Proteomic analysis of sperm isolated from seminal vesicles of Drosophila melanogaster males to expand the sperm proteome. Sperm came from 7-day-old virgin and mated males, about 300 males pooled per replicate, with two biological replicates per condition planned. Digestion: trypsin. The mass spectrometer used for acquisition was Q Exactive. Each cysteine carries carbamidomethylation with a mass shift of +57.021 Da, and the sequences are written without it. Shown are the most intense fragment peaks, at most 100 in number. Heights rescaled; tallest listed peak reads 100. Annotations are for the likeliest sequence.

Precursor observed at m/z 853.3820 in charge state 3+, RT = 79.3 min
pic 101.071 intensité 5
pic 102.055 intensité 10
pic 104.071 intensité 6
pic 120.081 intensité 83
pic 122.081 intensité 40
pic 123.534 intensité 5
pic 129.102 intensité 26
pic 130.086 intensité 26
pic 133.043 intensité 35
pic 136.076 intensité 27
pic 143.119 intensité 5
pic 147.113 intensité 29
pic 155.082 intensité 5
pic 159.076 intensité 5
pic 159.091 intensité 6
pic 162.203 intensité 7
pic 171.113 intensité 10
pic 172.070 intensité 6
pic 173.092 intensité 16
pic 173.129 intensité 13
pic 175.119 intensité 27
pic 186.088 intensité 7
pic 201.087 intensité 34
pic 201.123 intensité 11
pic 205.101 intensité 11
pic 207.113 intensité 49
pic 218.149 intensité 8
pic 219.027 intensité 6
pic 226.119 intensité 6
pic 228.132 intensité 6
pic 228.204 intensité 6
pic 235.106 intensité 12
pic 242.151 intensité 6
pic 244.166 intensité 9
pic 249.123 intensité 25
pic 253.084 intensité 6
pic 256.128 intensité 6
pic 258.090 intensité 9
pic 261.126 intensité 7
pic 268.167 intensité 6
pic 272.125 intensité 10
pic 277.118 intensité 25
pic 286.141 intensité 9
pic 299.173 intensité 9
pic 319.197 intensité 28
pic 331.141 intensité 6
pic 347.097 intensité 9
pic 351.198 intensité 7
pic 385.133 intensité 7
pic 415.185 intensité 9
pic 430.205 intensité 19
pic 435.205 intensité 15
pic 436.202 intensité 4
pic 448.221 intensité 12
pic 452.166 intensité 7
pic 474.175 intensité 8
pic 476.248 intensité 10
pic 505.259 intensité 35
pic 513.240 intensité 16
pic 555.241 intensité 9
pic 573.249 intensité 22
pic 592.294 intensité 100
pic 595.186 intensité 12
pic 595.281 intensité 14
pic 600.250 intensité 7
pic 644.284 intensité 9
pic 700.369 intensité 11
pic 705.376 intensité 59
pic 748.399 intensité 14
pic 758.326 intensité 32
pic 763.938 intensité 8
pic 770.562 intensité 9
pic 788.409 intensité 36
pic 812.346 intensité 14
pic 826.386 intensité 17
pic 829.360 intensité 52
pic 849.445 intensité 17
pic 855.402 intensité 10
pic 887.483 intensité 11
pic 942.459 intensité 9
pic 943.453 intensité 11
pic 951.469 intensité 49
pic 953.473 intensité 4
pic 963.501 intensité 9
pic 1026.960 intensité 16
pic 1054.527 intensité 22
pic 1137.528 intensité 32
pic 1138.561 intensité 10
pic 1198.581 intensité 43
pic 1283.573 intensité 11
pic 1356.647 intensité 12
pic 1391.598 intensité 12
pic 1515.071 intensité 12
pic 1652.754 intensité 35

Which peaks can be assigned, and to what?
y1 at 147.113, y2 at 218.149, y3 at 319.197, y5 at 505.259, y6 at 592.294, y7 at 705.376, y9 at 951.469, y9++ at 476.248, y11 at 1137.528, b2 at 201.087, b3 at 272.125, b5 at 474.175, b6 at 573.249, b7 at 644.284, b8 at 758.326, b9 at 829.360, b10 at 942.459, y1-H2O at 129.102, y1-NH3 at 130.086, y2-NH3 at 201.123, y8-CH4SO at 788.409, y9-CH4SO at 887.483, b6-H2O at 555.241, b9-NH3 at 812.346, a2 at 173.092, internal VA-CO at 143.119, internal AS at 159.076, internal VA at 171.113, internal AN at 186.088, internal M(ox)L at 261.126, internal DVA at 286.141, internal NAI at 299.173, immonium E at 102.055, immonium F at 120.081, immonium C(cam) at 133.043

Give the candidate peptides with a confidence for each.
AEASDVANAIFDGCDAVM(ox)LSGETAK, probability 99%

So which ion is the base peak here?
m/z 592.294 is due to y6, that is, the last 6 residues (SGETAK), charge 1+.

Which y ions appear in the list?
y1, y2, y3, y5, y6, y7, y9 and y11.

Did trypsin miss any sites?
No missed sites.